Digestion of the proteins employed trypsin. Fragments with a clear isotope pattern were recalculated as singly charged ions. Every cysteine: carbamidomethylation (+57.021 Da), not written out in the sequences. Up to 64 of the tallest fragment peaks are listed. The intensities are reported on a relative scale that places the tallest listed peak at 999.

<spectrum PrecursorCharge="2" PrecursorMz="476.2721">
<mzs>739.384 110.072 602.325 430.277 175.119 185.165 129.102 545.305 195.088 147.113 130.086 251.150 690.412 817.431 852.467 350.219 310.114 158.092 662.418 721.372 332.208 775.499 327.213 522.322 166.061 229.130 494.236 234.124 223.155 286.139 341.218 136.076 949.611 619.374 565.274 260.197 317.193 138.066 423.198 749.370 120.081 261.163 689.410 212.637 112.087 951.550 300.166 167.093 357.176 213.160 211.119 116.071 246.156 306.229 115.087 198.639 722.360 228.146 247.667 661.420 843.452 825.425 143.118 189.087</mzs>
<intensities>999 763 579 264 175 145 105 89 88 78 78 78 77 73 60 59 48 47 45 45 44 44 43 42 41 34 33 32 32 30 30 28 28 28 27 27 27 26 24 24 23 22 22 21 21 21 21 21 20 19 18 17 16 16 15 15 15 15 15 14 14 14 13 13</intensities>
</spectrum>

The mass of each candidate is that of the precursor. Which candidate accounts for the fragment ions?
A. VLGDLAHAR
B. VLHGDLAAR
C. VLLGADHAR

B
How many b and y ions does each candidate match? 5 for A, 10 for B and 5 for C.

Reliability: 99%
Identified fragments: 110.07 -> immonium H | 112.09 -> immonium R-NH3 | 158.09 -> y1-NH3 | 167.09 -> internal HG-CO | 175.12 -> y1 | 185.17 -> a2 | 195.09 -> internal HG | 213.16 -> b2 | 223.16 -> internal LH-CO | 228.15 -> y2-H2O | 229.13 -> y2-NH3 | 246.16 -> y2 | 251.15 -> internal LH | 286.14 -> internal GDL | 300.17 -> y3-NH3 | 310.11 -> internal HGD | 317.19 -> y3 | 332.21 -> b3-H2O | 350.22 -> b3 | 357.18 -> internal GDLA | 423.20 -> internal LHGD | 430.28 -> y4 | 545.31 -> y5 | 602.33 -> y6 | 721.37 -> y7-H2O | 722.36 -> y7-NH3 | 739.38 -> y7 | 852.47 -> y8